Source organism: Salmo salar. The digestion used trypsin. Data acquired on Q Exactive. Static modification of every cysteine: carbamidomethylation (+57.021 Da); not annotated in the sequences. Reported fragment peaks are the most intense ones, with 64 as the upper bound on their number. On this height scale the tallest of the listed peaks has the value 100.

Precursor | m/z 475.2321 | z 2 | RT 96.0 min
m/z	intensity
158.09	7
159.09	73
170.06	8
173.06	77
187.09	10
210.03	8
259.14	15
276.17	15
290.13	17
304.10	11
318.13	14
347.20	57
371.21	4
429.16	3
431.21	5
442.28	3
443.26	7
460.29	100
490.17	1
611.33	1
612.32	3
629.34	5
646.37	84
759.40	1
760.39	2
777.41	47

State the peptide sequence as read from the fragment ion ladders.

The precursor sits at m/z 475.2321 with charge 2+, so the neutral mass is 948.450 Da.

The y-ion series, read from the C-terminus, with a start of 19.018 (water plus a proton):
y2 276.17: +257.15 = a gap that could be E + K, or R + T
y3 347.20: +71.03 = A
y4 460.29: +113.09 = L/I
y5 646.37: +186.08 = W
y6 777.41: +131.04 = M
Interval from the last y ion to the full peptide (MH+): 172.05 = a gap that could be D + G

b series (read from the N-terminus; start 1.007, a proton):
b 173.06: +172.05 = a gap that could be D + G
b 304.10: +131.04 = M
b 490.17: +186.07 = W

That gives {172.05}MWLA{257.15}; these steps do not settle the rest. L stands for leucine or isoleucine, which have the same mass.

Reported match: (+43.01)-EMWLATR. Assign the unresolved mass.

- (+43.01)-E: calculated 172.048, observed 172.05
- TR: calculated 257.149, observed 257.15
Its calculated mass is 948.449 Da, and the precursor gives 948.450.

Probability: 90%
Ion assignments: 460.29 is y4+ | 646.37 is y5+ | 173.06 is b1+ | 159.09 is Imm-W | 347.20 is y3+ | 777.41 is y6+ | 290.13 is internal MW-CO | 259.14 is y2-NH3+ | 276.17 is y2+ | 318.13 is internal MW | 304.10 is b2+ | 443.26 is y4-NH3+ | 158.09 is y1-NH3+ | 629.34 is y5-NH3+ | 431.21 is internal MWL | 371.21 is internal WLA | 442.28 is y4-H2O+ | 759.40 is y6-H2O+ | 490.17 is b3+